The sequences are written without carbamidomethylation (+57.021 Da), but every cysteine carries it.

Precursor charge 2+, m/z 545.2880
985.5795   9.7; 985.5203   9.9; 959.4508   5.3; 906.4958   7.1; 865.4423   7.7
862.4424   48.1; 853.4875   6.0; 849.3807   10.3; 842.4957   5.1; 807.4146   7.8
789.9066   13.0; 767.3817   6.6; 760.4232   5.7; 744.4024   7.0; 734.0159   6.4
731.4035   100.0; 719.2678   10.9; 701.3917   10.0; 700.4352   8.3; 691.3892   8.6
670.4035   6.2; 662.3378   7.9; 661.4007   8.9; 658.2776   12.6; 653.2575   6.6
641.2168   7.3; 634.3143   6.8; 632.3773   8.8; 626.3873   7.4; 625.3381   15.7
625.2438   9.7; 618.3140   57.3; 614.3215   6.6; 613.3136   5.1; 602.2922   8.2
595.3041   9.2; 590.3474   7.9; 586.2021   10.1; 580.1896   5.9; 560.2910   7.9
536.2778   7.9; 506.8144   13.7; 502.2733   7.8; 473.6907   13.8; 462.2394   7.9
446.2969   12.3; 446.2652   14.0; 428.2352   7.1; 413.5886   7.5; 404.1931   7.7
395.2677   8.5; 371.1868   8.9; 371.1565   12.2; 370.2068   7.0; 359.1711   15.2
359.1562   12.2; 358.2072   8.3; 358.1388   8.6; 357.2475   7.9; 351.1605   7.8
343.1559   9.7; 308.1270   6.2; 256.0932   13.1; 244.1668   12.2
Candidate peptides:
1. NIMLGDLASR: 90%
Molecular formula: C45H80N14O15S | Backbone bonds with an ion: 4 of 9 | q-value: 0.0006 | From protein: Uncharacterized membrane protein C1919.04 (SPCC1919.04, O94473) | Position in protein: 170-179 | Organism: Schizosaccharomyces pombe | Order not fixed by the main ion series: N1-I2, G5-D6, L7-R10
Peak annotations: b3 = 359.1711, y4 = 446.2652, precursor-18(2+) = 536.2778, y6 = 618.3140, y7 = 731.4035, y8 = 862.4424

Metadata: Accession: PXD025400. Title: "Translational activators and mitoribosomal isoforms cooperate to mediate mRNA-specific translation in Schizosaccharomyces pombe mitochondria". The sample derives from Schizosaccharomyces pombe 927. Sample details: material: mitochondria; extract: anti-cMyc immunoprecipitate. enzyme=trypsin. The experiment used timsTOF Pro as its mass spectrometer.